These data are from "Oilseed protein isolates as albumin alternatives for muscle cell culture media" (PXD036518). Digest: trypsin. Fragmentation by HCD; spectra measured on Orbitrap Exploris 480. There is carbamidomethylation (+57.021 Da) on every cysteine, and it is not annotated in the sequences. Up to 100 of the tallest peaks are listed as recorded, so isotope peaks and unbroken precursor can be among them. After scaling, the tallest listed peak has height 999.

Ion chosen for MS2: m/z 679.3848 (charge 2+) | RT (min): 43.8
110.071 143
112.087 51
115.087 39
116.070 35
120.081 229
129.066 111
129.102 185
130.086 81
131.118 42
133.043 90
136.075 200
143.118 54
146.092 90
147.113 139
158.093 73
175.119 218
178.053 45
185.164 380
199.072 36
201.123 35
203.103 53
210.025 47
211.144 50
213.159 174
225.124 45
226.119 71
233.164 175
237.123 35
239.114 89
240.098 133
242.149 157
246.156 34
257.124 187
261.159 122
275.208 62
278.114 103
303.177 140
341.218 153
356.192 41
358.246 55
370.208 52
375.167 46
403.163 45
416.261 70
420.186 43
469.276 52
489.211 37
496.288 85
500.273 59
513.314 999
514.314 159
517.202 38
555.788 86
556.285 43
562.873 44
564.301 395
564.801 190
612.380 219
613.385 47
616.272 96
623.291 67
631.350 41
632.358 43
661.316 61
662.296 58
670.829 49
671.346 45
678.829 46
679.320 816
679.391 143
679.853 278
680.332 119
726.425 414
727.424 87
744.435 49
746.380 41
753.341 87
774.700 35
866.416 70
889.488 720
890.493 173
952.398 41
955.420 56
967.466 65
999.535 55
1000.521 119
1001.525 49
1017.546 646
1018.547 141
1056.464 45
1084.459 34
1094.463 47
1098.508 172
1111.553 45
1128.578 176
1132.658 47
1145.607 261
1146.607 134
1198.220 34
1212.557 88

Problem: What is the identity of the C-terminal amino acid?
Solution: Arginine, written R.

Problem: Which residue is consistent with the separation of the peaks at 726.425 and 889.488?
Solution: Measured gap 163.063 versus residue mass 163.063: a match to tyrosine (Y).

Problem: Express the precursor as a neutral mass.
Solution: Using (m/z − 1.00728) × 2, the mass is 1356.755 Da.

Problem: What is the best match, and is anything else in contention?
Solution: VLQQYNVPIGAR [confident, 99%]

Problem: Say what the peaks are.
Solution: imm(R-NH3) = 112.087 | GA internal = 129.066 | imm(Y) = 136.075 | y1-NH3 = 158.093 | y1 = 175.119 | a2 = 185.164 | PI internal = 211.144 | b2 = 213.159 | LQ internal = 242.149 | y2 = 246.156 | QQ internal = 257.124 | YN internal = 278.114 | y3 = 303.177 | b3 = 341.218 | LQQ internal = 370.208 | y4 = 416.261 | QQY internal = 420.186 | b4 = 469.276 | y5-NH3 = 496.288 | y5 = 513.314 | y5 13C = 514.314 | y6 = 612.380 | y6 13C = 613.385 | y7 = 726.425 | y7 13C = 727.424 | b6 = 746.380 | y8 = 889.488 | y8 13C = 890.493 | y9-NH3 = 1000.521 | y9-NH3 13C = 1001.525 | y9 = 1017.546 | y9 13C = 1018.547 | y10-NH3 = 1128.578 | y10 = 1145.607 | y10 13C = 1146.607

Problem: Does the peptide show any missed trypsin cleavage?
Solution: None were missed.

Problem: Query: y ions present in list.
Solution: y1, y2, y3, y4, y5, y6, y7, y8, y9 and y10.

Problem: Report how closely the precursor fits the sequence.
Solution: Referenced to the computed m/z of 679.3830, the error is +2.7 ppm.

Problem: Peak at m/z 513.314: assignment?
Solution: Peak at m/z 513.314, assigned y5: the last 5 residues (PIGAR), charge 1+.